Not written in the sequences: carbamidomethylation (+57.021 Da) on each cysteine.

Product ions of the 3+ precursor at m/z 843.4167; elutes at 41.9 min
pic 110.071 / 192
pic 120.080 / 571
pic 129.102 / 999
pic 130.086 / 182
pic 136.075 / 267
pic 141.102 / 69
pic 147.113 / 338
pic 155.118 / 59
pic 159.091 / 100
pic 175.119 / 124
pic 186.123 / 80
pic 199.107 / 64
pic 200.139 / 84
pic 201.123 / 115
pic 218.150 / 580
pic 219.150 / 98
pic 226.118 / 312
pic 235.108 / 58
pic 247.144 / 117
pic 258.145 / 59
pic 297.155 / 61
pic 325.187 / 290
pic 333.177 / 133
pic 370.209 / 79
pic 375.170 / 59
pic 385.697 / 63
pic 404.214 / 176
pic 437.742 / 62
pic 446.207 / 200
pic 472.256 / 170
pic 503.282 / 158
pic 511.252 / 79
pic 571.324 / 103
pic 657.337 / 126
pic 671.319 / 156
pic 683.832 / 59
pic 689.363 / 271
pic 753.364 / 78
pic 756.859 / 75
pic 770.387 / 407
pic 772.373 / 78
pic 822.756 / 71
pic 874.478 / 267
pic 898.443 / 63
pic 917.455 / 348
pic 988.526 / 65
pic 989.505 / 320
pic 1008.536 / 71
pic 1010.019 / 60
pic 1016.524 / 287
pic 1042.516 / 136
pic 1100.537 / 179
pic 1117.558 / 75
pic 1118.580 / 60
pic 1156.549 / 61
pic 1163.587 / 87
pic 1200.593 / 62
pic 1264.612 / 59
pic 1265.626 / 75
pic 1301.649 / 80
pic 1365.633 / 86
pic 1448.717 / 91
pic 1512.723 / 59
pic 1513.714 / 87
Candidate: KMDAPQVFVFTM(ox)QN(deam)GKWVADAK (98%)
PTMs: oxidation on M12 and deamidation on N14
Chemical formula: C114H174N28O33S2
Calculated monoisotopic mass: 2527.2240 Da
Precursor mass error: +1.7 ppm
Intensity explained: 79%
Bonds covered: 16 of 21
Residues whose order the peaks leave open: K1-D3, P5-Q6, T11-M12, G15-K16
Fragment ions: 147.113 [y1], 218.150 [y2], 333.177 [y3], 404.214 [y4], 503.282 [y5], 689.363 [y6], 874.478 [y8], 437.742 [y8 2+], 989.505 [y9], 1117.558 [y10], 1512.723 [y13], 756.859 [y13 2+], 375.170 [b3], 446.207 [b4], 671.319 [b6], 770.387 [b7], 385.697 [b7 2+], 917.455 [b8], 1016.524 [b9], 1163.587 [b10], 129.102 [y1-H2O], 130.086 [y1-NH3], 200.139 [y2-H2O], 201.123 [y2-NH3], 1100.537 [y10-NH3], 1200.593 [y11-CH4SO], 1301.649 [y12-CH4SO], 1448.717 [y13-CH4SO], 753.364 [b7-NH3], 988.526 [a9], 1264.612 [parent 2+], 186.123 [internal-GK], 219.150 [internal-VF-CO], 226.118 [internal-PQ], 247.144 [internal-VF], 297.155 [internal-APQ], 325.187 [internal-PQV], 472.256 [internal-PQVF], 571.324 [internal-PQVFV], 120.080 [F immonium], 159.091 [W immonium]

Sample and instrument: The specimen is from Prevotella intermedia ATCC 25611 = DSM 20706. The proteins underwent trypsin digestion. Spectrometer: Orbitrap Fusion Lumos.